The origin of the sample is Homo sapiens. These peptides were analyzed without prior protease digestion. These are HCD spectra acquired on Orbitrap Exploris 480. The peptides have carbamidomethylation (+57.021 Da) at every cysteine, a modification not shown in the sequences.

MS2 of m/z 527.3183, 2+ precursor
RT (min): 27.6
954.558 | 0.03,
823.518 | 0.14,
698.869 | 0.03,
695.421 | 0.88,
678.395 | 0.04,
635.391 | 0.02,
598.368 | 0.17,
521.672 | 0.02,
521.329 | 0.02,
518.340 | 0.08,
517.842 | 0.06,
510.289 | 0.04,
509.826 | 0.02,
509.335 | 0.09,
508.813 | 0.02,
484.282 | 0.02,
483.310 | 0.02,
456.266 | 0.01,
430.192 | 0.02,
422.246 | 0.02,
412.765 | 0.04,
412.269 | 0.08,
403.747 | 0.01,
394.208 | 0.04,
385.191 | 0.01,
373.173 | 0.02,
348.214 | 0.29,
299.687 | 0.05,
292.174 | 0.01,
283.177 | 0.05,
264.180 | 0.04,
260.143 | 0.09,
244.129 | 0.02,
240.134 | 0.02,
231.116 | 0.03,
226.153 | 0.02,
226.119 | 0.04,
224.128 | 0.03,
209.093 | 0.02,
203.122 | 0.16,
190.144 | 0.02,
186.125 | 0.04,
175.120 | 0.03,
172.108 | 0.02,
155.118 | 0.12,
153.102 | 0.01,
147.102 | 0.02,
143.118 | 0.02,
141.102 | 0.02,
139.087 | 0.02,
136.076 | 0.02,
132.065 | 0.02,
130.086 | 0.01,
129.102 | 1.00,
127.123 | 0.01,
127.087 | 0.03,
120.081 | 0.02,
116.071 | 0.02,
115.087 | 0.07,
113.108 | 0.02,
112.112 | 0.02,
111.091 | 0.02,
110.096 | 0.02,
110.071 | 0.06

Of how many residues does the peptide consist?
Peptide length = 9 residues.

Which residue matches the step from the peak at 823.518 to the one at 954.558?
That is a gap of 131.040, so it matches methionine (M) (residue mass 131.040).

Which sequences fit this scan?
VMKPPQVVR - high

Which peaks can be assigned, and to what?
175.120 [y1], 203.122 [a2], 226.119 [internal-PQ], 226.153 [internal-KP], 231.116 [b2], 260.143 [internal-MK], 299.687 [y5 2+], 348.214 [y6 2+], 403.747 [y7-NH3 2+], 456.266 [b4], 598.368 [y5], 678.395 [y6-NH3], 695.421 [y6], 823.518 [y7], 954.558 [y8]

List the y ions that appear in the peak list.
y1, y5, y6, y7 and y8.

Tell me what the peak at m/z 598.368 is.
Assignment for m/z 598.368: y5, i.e. the last 5 residues (PQVVR), charge 1+.

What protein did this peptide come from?
Eukaryotic translation initiation factor 2 subunit 2 (EIF2S2, P20042), residues 203 to 211.

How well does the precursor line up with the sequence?
With a calculated m/z of 527.3155, the error comes to +5.3 ppm.